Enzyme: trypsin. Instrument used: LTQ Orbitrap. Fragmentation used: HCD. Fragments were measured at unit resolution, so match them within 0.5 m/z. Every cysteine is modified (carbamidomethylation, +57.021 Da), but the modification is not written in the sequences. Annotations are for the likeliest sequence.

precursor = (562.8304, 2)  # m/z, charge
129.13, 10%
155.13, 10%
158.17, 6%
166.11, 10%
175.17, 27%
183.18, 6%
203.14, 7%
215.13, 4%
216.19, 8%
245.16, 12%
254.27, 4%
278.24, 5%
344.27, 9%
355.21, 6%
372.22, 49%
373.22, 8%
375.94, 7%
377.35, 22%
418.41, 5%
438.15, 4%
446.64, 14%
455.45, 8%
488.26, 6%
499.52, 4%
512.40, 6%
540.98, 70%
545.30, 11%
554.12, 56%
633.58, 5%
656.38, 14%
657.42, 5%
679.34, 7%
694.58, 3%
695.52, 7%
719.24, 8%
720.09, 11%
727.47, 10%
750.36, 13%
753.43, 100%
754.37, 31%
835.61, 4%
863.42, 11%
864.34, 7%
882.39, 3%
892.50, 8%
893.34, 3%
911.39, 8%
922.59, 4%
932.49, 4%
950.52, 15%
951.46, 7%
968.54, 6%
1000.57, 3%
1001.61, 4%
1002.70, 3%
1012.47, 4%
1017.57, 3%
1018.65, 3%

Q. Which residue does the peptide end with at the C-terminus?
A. Residue: arginine (R).

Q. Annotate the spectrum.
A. y1 (175.17); y6 (656.38); y7 (753.43); y7 2+ (377.35); y8 2+ (455.45); y9 2+ (512.40); b2 (216.19); b3 (372.22); b6 (679.34); b7 (750.36); b8 (863.42); b9 (950.52); y1-NH3 (158.17); y2-NH3 (245.16); y8-NH3 (892.50); b3-NH3 (355.21); b9-H2O (932.49); a3 (344.27); a9 (922.59); p-H2O 2+ (554.12); b3 isotope (373.22); y6 isotope (657.42); y7 isotope (754.37); b8 isotope (864.34); y8-NH3 isotope (893.34); b9 isotope (951.46)

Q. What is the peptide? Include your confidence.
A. TNRPPLALSR
Confidence: very high, 99%